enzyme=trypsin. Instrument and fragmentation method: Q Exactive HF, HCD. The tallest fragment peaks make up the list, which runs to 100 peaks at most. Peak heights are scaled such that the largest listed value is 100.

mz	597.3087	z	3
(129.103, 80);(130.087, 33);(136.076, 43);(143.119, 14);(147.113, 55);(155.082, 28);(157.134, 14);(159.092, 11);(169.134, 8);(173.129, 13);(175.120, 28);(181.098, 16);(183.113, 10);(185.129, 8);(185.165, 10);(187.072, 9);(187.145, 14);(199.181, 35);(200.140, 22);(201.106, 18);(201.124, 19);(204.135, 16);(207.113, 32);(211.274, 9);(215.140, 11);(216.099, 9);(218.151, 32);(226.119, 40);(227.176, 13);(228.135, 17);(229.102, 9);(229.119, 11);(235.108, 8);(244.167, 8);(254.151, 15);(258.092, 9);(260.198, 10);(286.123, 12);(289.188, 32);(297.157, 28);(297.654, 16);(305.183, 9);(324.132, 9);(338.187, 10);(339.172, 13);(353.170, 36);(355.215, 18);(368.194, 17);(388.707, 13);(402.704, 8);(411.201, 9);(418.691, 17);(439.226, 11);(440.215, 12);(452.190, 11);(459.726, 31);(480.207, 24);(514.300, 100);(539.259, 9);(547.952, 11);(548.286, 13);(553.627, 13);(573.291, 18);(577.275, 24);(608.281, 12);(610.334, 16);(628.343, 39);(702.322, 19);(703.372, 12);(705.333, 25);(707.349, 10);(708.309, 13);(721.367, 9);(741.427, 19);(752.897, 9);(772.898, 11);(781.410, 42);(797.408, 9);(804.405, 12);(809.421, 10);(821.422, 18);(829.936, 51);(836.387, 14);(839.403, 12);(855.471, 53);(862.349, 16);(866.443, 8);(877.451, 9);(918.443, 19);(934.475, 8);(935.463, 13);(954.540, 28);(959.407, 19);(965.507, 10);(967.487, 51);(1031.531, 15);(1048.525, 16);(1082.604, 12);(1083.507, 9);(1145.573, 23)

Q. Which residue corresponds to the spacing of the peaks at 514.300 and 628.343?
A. With a residue mass of 114.043, asparagine (N) matches the gap of 114.043.

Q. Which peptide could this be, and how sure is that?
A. MPGVGEHQVNINPQAAK
Confidence: 0.99

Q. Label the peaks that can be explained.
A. y5 = 514.30 | y1-H2O = 129.10 | y1 = 147.11 | y8 = 855.47 | y16++ = 829.94 | y15++ = 781.41 | y6 = 628.34 | y1-NH3 = 130.09 | y2 = 218.15 | y3 = 289.19 | y9 = 954.54 | int PQA = 297.16 | int PGVGEH = 577.28 | y2-H2O = 200.14 | y2-NH3 = 201.12 | y7 = 741.43 | a2 = 201.11 | y16-NH3++ = 821.42 | int PQAA = 368.19 | b8++ = 418.69 | y11++ = 610.33 | int PGV = 254.15 | y16+++ = 553.63 | b7 = 708.31 | y10 = 1082.60 | b3 = 286.12 | int PGVGE = 440.22 | y13++ = 703.37 | y15-NH3++ = 772.90 | int GEHQ = 452.19 | b2 = 229.10 | int NPQA = 411.20 | y14++ = 752.90 | int GEH = 324.13